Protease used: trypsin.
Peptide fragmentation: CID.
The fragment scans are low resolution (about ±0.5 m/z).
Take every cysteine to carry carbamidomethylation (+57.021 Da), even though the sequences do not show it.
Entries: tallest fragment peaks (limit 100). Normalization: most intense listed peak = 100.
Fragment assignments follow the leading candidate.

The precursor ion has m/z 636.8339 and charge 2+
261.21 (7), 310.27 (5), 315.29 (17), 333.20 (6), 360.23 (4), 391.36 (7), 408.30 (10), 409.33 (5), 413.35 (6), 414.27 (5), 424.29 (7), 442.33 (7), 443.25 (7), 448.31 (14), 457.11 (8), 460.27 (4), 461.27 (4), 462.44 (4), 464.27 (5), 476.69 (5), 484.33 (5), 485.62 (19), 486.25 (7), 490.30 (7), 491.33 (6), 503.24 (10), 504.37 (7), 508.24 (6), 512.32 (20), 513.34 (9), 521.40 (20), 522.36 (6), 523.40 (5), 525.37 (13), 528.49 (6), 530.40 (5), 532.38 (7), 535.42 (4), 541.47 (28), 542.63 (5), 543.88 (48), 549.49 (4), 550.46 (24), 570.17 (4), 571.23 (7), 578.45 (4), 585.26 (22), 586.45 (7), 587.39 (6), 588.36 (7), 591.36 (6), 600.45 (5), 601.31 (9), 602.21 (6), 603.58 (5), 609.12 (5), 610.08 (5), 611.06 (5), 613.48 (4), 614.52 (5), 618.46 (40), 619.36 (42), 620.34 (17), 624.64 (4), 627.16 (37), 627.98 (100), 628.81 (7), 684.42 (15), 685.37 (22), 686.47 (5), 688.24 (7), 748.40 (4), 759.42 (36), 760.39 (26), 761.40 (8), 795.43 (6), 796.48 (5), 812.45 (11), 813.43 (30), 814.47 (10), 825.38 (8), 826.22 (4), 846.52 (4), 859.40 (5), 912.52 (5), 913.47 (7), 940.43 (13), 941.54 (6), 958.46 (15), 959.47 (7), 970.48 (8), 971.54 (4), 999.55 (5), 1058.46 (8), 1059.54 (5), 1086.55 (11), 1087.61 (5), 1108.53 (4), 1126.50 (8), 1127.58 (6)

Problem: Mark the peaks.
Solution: 315.29: y3+, 525.37: y5+, 685.37: y6+, 813.43: y7+, 912.52: y8+, 999.55: y9+, 1086.55: y10+, 543.88: y10++, 460.27: b5+, 588.36: b6+, 748.40: b7+, 958.46: b9+, 1126.50: b11+, 442.33: b5-H2O+, 571.23: b6-NH3+, 940.43: b9-H2O+, 1108.53: b11-H2O+, 333.20: a4+, 627.98: p-H2O++, 686.47: y6+ isotope, 814.47: y7+ isotope, 959.47: b9+ isotope, 1087.61: y10+ isotope, 1127.58: b11+ isotope

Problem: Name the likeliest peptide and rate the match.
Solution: {"SVSSVQCPLPAK": "99%"}